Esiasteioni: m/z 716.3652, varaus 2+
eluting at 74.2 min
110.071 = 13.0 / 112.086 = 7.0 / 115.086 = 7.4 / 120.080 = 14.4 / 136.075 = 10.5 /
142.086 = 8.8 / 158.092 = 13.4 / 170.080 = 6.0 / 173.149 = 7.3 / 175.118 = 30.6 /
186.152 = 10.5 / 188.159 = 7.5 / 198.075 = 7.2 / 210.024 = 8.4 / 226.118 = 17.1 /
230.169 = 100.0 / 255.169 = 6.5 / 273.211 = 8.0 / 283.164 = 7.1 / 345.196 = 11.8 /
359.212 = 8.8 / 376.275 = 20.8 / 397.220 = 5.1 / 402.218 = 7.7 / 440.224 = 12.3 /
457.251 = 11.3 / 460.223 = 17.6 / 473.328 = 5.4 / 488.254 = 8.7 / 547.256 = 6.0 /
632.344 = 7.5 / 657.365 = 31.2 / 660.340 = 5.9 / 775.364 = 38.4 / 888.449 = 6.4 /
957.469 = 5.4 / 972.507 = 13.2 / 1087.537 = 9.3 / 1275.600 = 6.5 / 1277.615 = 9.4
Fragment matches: 112.086 [Imm-R-NH3]; 158.092 [y1-NH3]; 175.118 [y1]; 230.169 [whole tag]; 345.196 [b1]; 440.224 [y4-NH3]; 457.251 [y4]; 460.223 [b2]; 547.256 [b3]; 632.344 [a4]; 657.365 [y6]; 660.340 [b4]; 775.364 [b5]; 888.449 [b6]; 957.469 [b7-H2O]; 972.507 [y9]; 1087.537 [y10]
Likeliest peptide: [TMT6plex]-DDSLDLSPQGR
Assignment confidence: high, 99%
Mods: a TMT 6/10/11-plex tag on the N-terminus; Elemental formula: C56[13C]4H99N16[15N]O23; Calculated mass: 1430.7204 Da; Precursor mass error: -3.2 ppm; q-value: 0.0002; Organism: Homo sapiens; Stretches of unproven order: P8-G10

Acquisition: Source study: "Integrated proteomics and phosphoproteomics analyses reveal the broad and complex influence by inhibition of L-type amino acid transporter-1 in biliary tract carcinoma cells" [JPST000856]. Organism of origin: Homo sapiens. The sample: strain: KKU-055; material: biliary tract cancer cells; extract: whole proteome. Enzyme used for proteolysis: trypsin. Spectrometer: Q Exactive.